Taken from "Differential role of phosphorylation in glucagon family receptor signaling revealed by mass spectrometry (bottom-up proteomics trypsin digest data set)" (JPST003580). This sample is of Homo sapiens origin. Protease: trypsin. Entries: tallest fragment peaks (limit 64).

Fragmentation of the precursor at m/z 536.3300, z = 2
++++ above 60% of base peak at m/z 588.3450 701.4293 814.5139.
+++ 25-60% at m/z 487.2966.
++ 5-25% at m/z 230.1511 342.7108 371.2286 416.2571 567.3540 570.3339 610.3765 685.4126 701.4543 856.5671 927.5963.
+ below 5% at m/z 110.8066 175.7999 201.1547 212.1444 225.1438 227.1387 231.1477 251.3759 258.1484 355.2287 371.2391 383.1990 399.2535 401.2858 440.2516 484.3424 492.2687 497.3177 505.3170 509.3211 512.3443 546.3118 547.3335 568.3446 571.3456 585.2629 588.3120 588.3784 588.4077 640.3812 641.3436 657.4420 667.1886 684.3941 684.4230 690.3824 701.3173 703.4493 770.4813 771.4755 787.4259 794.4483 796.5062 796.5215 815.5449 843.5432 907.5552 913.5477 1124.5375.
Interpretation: [+57.0215]-SLILTALQR - probable, 90%
Mods: carbamidomethylation on the N-terminus
Monoisotopic mass: 1070.6448 Da
Precursor error: +0.6 ppm
Intensity explained: 65%
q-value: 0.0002
Organism: Homo sapiens
Order not fixed by the main ion series: L7-R9
Peak identities: 416.2571 = y3 +LQR, 487.2966 = y4 +A, 588.3450 = y5 +T, 701.4293 = y6 +L, 814.5139 = y7 +I, 927.5963 = y8 +L, 371.2286 = b3 +[+57.0215]-SLI, 570.3339 = y5-H2O, 796.5062 = y7-H2O, 567.3540 = b5-H2O, 230.1511 = a2